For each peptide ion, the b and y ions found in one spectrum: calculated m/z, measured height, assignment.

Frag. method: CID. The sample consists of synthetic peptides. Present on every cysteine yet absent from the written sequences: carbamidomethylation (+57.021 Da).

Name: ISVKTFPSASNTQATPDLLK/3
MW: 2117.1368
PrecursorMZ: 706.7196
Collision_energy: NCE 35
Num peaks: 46
201.123 1 b2
260.197 5 y2
265.171 1 b5(2+)
300.192 1 b3
373.281 5 y3
428.287 3 b4
443.256 4 y8(2+)
466.266 4 b9(2+)
493.779 10 y9(2+)
509.782 6 b10(2+)
529.334 4 b5
550.801 4 y10(2+)
566.803 12 b11(2+)
585.361 79 y5
594.317 15 y11(2+)
617.327 61 b12(2+)
629.836 5 y12(2+)
673.352 14 y13(2+)
676.403 19 b6
681.357 53 b13(2+)
686.408 100 y6
716.875 3 b14(2+)
721.878 17 y14(2+)
757.445 74 y7
767.399 35 b15(2+)
773.456 4 b7
795.412 3 y15(2+)
815.925 6 b16(2+)
845.936 1 y16(2+)
860.488 10 b8
873.439 3 b17(2+)
885.504 32 y8
929.981 16 b18(2+)
931.525 37 b9
959.518 7 y18(2+)
986.523 38 b19(2+)
986.552 38 y9
1003.034 28 y19(2+)
1018.557 15 b10
1100.595 4 y10
1132.600 12 b11
1187.627 2 y11
1233.647 4 b12
1258.664 1 y12
1345.696 1 y13
1432.743 1 b14

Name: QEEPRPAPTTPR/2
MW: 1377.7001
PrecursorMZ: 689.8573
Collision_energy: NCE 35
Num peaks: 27
258.108 1 b2
272.172 2 y2
321.682 1 y6(2+)
369.182 2 b6(2+)
370.208 1 y7(2+)
373.219 1 y3
387.151 1 b3
453.227 1 b8(2+)
474.267 1 y4
484.204 1 b4
496.785 100 y9(2+)
554.275 1 b10(2+)
561.307 25 y10(2+)
571.320 4 y5
602.801 2 b11(2+)
625.828 3 y11(2+)
640.305 5 b5
642.357 3 y6
739.410 18 y7
808.395 1 b7
905.448 1 b8
992.564 2 y9
1006.495 1 b9
1107.543 4 b10
1121.606 1 y10
1204.596 1 b11
1250.649 1 y11

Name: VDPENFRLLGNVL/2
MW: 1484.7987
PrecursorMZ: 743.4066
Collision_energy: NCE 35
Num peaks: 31
215.103 1 b2
231.170 2 y2
312.155 1 b3
345.213 1 y3
402.235 4 y4
441.198 1 b4
466.290 1 y8(2+)
486.251 1 b8(2+)
515.319 2 y5
523.311 1 y9(2+)
542.793 1 b9(2+)
555.241 2 b5
571.304 6 b10(2+)
628.325 25 b11(2+)
628.403 25 y6
636.359 100 y11(2+)
677.859 32 b12(2+)
693.872 3 y12(2+)
702.309 2 b6
784.504 4 y7
858.410 3 b7
931.572 3 y8
971.495 4 b8
1045.615 3 y9
1084.579 22 b9
1141.600 3 b10
1174.658 1 y10
1255.643 4 b11
1271.711 3 y11
1354.711 1 b12
1386.738 1 y12

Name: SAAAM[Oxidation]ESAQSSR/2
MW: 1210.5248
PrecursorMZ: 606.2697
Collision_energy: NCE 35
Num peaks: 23
175.119 2 y1
230.114 14 b3
262.151 16 y2
301.151 13 b4
349.183 68 y3
448.186 15 b5
456.198 36 y8(2+)
477.242 44 y4
491.717 36 y9(2+)
527.235 100 y10(2+)
548.279 58 y5
562.754 10 y11(2+)
577.229 38 b6
635.311 85 y6
664.261 17 b7
735.298 12 b8
764.353 74 y7
863.356 28 b9
911.389 64 y8
950.388 8 b10
982.426 26 y9
1037.420 9 b11
1053.463 14 y10

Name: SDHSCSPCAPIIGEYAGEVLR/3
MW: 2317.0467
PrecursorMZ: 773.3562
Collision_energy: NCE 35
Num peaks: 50
287.171 1 y5(2+)
288.203 5 y2
294.098 1 b5(2+)
340.125 1 b3
387.271 10 y3
404.222 1 y7(2+)
427.157 1 b4
466.155 2 b8(2+)
468.743 1 y8(2+)
497.254 1 y9(2+)
501.674 18 b9(2+)
516.314 13 y4
550.200 12 b10(2+)
553.796 15 y10(2+)
573.336 72 y5
587.188 3 b5
606.742 63 b11(2+)
610.338 1 y11(2+)
644.373 38 y6
658.864 84 y12(2+)
663.284 100 b12(2+)
674.220 12 b6
691.795 32 b13(2+)
694.383 11 y13(2+)
756.316 47 b14(2+)
807.436 34 y7
822.924 16 y15(2+)
837.848 49 b15(2+)
866.440 3 y16(2+)
873.367 100 b16(2+)
901.877 22 b17(2+)
931.303 9 b8
936.479 24 y8
946.456 1 y17(2+)
966.399 23 b18(2+)
989.972 1 y18(2+)
993.500 94 y9
1002.340 48 b9
1015.933 26 b19(2+)
1058.501 3 y19(2+)
1072.475 37 b20(2+)
1099.393 1 b10
1106.584 30 y10
1212.477 12 b11
1219.668 4 y11
1316.721 17 y12
1325.561 4 b12
1382.583 1 b13
1387.758 1 y13
1547.789 1 y14

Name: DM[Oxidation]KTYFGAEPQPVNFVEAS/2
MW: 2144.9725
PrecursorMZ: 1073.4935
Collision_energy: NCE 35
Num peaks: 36
306.130 1 y3
391.165 2 b3
405.198 4 y4
492.212 4 b4
530.226 1 b9(2+)
552.266 5 y5
655.276 12 b5
666.309 13 y6
691.308 1 b12(2+)
765.378 6 y7
802.344 30 b6
859.365 6 b7
862.430 73 y8
871.398 9 b15(2+)
930.403 62 b8
942.462 9 y17(2+)
990.489 5 y9
1015.980 10 y18(2+)
1020.972 75 b18(2+)
1059.445 93 b9
1087.542 100 y10
1156.498 3 b10
1216.584 63 y11
1284.557 75 b11
1287.622 10 y12
1344.643 43 y13
1381.609 1 b12
1480.678 30 b13
1491.711 23 y14
1594.721 14 b14
1654.775 7 y15
1741.789 6 b15
1755.822 3 y16
1840.857 7 b16
1883.917 1 y17
1969.900 1 b17

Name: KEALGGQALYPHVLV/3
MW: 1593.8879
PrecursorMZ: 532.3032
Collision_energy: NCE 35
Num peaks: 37
165.095 1 b3(2+)
221.637 1 b4(2+)
231.170 2 y2
234.152 1 y4(2+)
250.147 1 b5(2+)
258.145 1 b2
278.658 1 b6(2+)
282.679 2 y5(2+)
329.182 2 b3
330.239 1 y3
342.687 5 b7(2+)
364.211 14 y6(2+)
378.206 13 b8(2+)
420.753 23 y7(2+)
434.748 26 b9(2+)
442.266 4 b4
456.271 9 y8(2+)
467.298 2 y4
499.287 3 b5
516.280 40 b10(2+)
520.300 6 y9(2+)
556.309 3 b6
564.350 54 y5
577.322 1 y11(2+)
633.336 2 b12(2+)
633.864 2 y12(2+)
682.870 21 b13(2+)
684.367 12 b7
727.414 47 y6
733.904 2 y14(2+)
739.412 100 b14(2+)
755.405 16 b8
840.498 13 y7
868.489 6 b9
911.535 4 y8
1031.552 1 b10
1039.594 1 y9

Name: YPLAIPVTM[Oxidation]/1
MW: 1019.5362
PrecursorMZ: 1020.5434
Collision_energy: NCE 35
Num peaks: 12
366.169 1 y3
374.207 1 b3
445.245 15 b4
463.222 100 y4
558.329 40 b5
576.306 10 y5
647.343 2 y6
655.381 2 b6
754.450 17 b7
760.427 1 y7
855.497 13 b8
857.480 1 y8

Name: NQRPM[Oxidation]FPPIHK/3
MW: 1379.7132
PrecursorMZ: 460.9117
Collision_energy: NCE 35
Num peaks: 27
142.589 1 y2(2+)
147.113 4 y1
199.132 3 y3(2+)
200.109 1 b3(2+)
243.109 13 b2
284.172 2 y2
296.184 13 y5(2+)
322.153 6 b5(2+)
395.687 18 b6(2+)
397.256 5 y3
399.210 10 b3
444.213 23 b7(2+)
491.763 15 y8(2+)
492.740 10 b8(2+)
494.309 11 y4
569.813 100 y9(2+)
591.361 31 y5
617.811 14 b10(2+)
633.842 24 y10(2+)
643.298 6 b5
738.430 5 y6
790.366 6 b6
885.465 1 y7
887.419 1 b7
982.518 1 y8
984.472 1 b8
1097.556 1 b9

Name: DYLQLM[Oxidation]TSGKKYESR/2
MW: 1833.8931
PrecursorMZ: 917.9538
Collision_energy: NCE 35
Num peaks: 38
262.151 8 y2
279.098 8 b2
391.194 8 y3
392.182 12 b3
434.238 1 y7(2+)
477.754 2 y8(2+)
520.240 9 b4
528.278 1 y9(2+)
554.257 30 y4
577.282 1 b10(2+)
601.795 2 y10(2+)
633.324 12 b5
641.329 1 b11(2+)
658.337 9 y11(2+)
682.352 50 y5
722.367 19 y12(2+)
722.861 19 b12(2+)
778.909 27 y13(2+)
780.360 5 b6
787.382 1 b13(2+)
810.447 11 y6
830.898 2 b14(2+)
860.440 100 y14(2+)
867.468 36 y7
881.407 5 b7
954.500 33 y8
968.439 2 b8
1025.461 1 b9
1055.548 52 y9
1153.556 2 b10
1202.583 34 y10
1281.651 13 b11
1315.667 24 y11
1443.726 7 y12
1444.714 7 b12
1556.810 2 y13
1573.757 28 b13
1660.789 3 b14

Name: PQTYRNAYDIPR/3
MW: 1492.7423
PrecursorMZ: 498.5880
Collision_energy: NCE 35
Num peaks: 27
175.119 1 y1
226.119 9 b2
272.172 3 y2
323.669 2 b5(2+)
327.166 2 b3
332.177 1 y5(2+)
367.695 1 y6(2+)
380.690 3 b6(2+)
385.256 25 y3
416.209 6 b7(2+)
490.230 1 b4
500.283 1 y4
502.767 1 y8(2+)
555.254 10 b9(2+)
584.299 6 y9(2+)
611.796 1 b10(2+)
634.823 100 y10(2+)
646.331 1 b5
660.323 1 b11(2+)
663.346 7 y5
698.852 35 y11(2+)
734.383 1 y6
760.374 1 b6
831.411 1 b7
848.426 1 y7
994.474 1 b8
1109.501 1 b9

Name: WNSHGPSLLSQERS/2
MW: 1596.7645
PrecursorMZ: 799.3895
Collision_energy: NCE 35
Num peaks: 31
262.151 4 y2
301.130 3 b2
388.162 2 b3
391.194 3 y3
440.209 1 b8(2+)
460.246 1 y8(2+)
519.252 6 y4
525.220 12 b4
537.283 4 y10(2+)
540.267 1 b10(2+)
582.242 17 b5
604.296 1 b11(2+)
605.812 76 y11(2+)
606.284 76 y5
649.328 44 y12(2+)
679.295 1 b6
706.350 14 y13(2+)
719.368 22 y6
746.868 24 b13(2+)
832.452 6 y7
879.411 8 b8
919.484 4 y8
992.495 16 b9
1016.537 57 y9
1073.559 100 y10
1079.527 3 b10
1207.585 4 b11
1210.617 13 y11
1297.650 8 y12
1336.628 4 b12
1411.692 1 y13